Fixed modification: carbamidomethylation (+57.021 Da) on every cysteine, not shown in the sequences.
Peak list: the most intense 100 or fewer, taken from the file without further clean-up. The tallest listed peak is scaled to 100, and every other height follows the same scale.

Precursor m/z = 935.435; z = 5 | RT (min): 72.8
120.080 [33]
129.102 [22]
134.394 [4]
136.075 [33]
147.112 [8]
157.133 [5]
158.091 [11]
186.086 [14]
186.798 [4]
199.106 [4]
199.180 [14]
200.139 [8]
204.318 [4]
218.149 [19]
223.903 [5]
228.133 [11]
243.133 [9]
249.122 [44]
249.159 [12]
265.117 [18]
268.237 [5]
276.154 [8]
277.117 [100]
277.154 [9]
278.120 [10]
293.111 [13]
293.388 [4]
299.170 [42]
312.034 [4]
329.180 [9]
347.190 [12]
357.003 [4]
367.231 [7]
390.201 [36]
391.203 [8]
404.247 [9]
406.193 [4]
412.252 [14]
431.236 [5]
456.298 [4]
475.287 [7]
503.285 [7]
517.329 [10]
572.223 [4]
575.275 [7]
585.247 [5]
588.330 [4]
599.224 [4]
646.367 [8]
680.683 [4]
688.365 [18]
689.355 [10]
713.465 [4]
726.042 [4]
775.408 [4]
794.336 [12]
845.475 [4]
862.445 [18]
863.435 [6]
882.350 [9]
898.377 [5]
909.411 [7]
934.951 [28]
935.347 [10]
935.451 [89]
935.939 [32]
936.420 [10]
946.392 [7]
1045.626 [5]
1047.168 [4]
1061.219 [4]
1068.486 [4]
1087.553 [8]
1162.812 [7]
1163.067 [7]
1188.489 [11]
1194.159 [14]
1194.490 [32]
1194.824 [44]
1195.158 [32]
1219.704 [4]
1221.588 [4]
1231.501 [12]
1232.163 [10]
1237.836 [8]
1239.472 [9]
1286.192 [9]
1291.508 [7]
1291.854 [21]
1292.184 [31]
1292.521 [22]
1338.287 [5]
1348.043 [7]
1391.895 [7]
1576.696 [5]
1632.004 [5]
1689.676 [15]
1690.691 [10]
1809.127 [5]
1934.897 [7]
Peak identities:
* 120.080 = imm(F)
* 136.075 = imm(Y)
* 129.102 = a1
* 862.445 = y7
* 517.329 = y4
* 404.247 = y3
* 646.367 = y5
* 276.154 = y2
* 147.112 = y1
* 1087.553 = y9-17
* 775.408 = y6
Best candidate: [+43.0058]-LFDKRFEIINAIYEPTEEECEWKPDEEDEISEELKEK, tentative

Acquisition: The biological material was derived from Homo sapiens. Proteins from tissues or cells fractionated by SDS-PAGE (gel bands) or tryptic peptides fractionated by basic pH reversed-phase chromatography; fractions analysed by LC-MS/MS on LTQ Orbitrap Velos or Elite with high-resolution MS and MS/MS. Peptides were fragmented with HCD.